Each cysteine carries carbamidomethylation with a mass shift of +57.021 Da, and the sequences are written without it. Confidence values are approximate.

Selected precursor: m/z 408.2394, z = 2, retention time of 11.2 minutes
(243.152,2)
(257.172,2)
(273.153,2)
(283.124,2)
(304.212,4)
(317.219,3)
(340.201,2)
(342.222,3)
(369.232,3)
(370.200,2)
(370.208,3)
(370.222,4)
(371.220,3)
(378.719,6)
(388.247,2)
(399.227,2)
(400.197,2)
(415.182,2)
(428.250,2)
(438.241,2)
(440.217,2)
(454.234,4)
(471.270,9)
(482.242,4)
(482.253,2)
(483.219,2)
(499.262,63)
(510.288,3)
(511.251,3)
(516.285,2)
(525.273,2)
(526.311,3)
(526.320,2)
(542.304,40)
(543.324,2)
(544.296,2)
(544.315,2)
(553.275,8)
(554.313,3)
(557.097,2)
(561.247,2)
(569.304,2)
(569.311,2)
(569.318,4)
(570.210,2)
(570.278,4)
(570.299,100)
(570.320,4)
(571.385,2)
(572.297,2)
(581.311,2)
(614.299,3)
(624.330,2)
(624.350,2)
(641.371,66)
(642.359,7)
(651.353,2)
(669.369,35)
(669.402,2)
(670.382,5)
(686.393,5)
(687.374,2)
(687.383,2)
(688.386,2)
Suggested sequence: RNVEAVK (0.60) or anything else (0.40)
Fragment annotation: y3 (317.219), a3 (342.222), b3 (370.222), int(VEAV) (399.227), y4-H2O (428.250), a4 (471.270), b4-NH3 (482.242), b4 (499.262), a5 (542.304), b5-NH3 (553.275), b5 (570.299), a6 (641.371), b6-H2O (651.353), b6 (669.369)

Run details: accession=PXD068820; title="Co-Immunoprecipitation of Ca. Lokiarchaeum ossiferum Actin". Species: Candidatus Lokiarchaeum ossiferum. Sample details: material: formaldehyde-crosslinked cell lysate; treatment: IgG beads (control); extract: immunoprecipitation, on-bead digest. Proteins were digested with trypsin. Spectra from timsTOF HT.